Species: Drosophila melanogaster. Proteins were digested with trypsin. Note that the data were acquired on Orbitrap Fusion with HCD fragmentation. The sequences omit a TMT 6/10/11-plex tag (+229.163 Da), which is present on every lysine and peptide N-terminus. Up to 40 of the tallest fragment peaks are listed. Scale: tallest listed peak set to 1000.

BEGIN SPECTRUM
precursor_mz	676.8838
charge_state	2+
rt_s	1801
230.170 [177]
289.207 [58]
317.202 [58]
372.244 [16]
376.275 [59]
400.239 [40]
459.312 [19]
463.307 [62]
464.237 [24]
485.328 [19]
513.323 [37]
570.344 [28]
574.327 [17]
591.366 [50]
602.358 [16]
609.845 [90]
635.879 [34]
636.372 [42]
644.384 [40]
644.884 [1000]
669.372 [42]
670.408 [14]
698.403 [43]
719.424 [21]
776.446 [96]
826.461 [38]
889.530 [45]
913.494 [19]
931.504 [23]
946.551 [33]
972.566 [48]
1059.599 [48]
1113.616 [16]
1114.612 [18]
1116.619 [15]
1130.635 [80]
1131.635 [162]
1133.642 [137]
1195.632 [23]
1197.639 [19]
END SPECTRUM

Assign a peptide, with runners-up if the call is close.
1. SM(+15.99)LGQQSK	confident

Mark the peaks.
prec-CH4SO++ = 644.884, intact tag = 230.170, y5 = 776.446, y2 = 463.307, y1 = 376.275, b1 = 317.202, a1 = 289.207, y3 = 591.366, y7-CH4SO = 972.566, y6 = 889.530, b5-CH4SO = 698.403, b2-CH4SO = 400.239, b6-CH4SO = 826.461, b3-CH4SO = 513.323, b4-CH4SO = 570.344, b2 = 464.237, y4 = 719.424, b7-CH4SO = 913.494